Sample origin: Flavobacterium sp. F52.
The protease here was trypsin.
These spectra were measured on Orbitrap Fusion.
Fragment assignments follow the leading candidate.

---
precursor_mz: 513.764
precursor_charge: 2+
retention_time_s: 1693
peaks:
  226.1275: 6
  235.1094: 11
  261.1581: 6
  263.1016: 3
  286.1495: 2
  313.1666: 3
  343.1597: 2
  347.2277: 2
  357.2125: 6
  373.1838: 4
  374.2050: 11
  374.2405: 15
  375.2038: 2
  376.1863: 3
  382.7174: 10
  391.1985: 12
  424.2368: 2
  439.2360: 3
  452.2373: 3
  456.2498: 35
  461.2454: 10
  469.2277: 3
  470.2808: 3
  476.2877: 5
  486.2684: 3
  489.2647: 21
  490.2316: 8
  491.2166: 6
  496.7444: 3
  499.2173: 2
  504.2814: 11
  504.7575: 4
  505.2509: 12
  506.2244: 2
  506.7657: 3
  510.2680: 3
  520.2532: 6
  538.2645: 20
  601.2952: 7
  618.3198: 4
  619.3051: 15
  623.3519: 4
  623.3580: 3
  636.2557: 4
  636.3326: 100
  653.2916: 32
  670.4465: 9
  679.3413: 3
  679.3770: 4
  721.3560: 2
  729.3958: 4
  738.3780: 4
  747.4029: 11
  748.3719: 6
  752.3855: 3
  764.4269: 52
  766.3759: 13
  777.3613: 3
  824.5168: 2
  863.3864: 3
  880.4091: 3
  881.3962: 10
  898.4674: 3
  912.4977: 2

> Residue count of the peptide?
Its length is 8 residues.

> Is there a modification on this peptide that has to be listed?
No, none.

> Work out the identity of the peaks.
y2 at 261.1581 | y3 at 374.2405 | y4 at 489.2647 | y5 at 636.3326 | y6 at 764.4269 | y6++ at 382.7174 | y7++ at 456.2498 | b2 at 263.1016 | b3 at 391.1985 | b4 at 538.2645 | b5 at 653.2916 | b6 at 766.3759 | b7 at 880.4091 | y3-NH3 at 357.2125 | y5-H2O at 618.3198 | y5-NH3 at 619.3051 | y6-NH3 at 747.4029 | y6-NH3++ at 374.2050 | b3-H2O at 373.1838 | b4-H2O at 520.2532 | b7-NH3 at 863.3864 | a2 at 235.1094 | a4 at 510.2680 | a6 at 738.3780 | parent-H2O++ at 504.7575 | parent-NH3++ at 505.2509 | int(DLN) at 343.1597 | int(FDL) at 376.1863 | int(FDLN) at 490.2316 | int(KFDL) at 504.2814

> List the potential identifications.
DFKFDLNK (very high)